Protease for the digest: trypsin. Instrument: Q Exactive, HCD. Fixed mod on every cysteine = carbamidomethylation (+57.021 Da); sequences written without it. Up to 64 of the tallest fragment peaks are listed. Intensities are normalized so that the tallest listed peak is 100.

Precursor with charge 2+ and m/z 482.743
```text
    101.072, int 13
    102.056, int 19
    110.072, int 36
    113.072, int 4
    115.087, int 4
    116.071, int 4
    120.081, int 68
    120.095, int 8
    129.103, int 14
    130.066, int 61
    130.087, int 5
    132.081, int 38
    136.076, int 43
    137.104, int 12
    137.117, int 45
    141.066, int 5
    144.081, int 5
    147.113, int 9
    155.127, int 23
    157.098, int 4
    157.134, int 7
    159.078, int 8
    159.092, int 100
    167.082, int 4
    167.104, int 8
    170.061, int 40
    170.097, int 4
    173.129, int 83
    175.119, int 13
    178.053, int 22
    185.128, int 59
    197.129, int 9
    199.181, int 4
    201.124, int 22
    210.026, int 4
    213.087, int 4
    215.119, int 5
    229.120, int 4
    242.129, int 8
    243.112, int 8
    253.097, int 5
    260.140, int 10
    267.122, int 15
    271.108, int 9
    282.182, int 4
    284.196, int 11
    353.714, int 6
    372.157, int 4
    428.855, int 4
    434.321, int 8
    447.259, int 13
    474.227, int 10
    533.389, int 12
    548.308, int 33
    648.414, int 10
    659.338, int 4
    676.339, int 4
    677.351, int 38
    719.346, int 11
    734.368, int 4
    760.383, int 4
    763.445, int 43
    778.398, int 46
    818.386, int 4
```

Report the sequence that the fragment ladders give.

A neutral mass of 963.471 Da follows from the precursor at m/z 482.743 with charge 2+.

Here is the y series, read from the C-terminus and starting from water plus a proton (19.018):
y1 185.128: +166.110 = R(+10.01)
y2 284.196: +99.068 = V
y3 447.259: +163.063 = Y
y4 548.308: +101.049 = T
y5 677.351: +129.043 = E
y6 778.398: +101.047 = T
From the last y ion up to MH+: 186.08 = W

We match the spectrum to WTETYVR[+10.0083], calculated mass 963.469 Da.

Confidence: 99%
Peak annotations: 102.056 (immonium E); 136.076 (immonium Y); 159.092 (immonium W); 185.128 (y1+); 260.140 (a2+); 284.196 (y2+); 447.259 (y3+); 474.227 (precursor-NH3++); 548.308 (y4+); 659.338 (y5-H2O+); 677.351 (y5+); 760.383 (y6-H2O+); 778.398 (y6+)